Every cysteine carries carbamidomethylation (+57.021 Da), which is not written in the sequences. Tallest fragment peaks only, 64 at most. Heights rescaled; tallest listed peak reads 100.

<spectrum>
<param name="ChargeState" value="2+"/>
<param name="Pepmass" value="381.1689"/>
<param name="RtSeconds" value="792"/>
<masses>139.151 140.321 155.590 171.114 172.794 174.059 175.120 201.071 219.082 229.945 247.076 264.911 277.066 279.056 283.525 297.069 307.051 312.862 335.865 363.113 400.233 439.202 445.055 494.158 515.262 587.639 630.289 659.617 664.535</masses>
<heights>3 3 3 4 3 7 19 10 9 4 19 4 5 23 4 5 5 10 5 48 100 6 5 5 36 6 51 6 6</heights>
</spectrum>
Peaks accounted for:
y1	175.120
y3	400.233
y4	515.262
y5	630.289
b2	247.076
a2	219.082
Possible sequences:
* MDDPQR - 0.95
Formula: C29H48N10O12S | Monoisotopic mass: 760.3174 Da | Error: +7.7 ppm | Neutral mass: 760.323 Da | Residues whose order the peaks leave open: P4-Q5

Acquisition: Sampled organism(s): Homo sapiens. Protein cleavage by trypsin. Fragmentation used: HCD.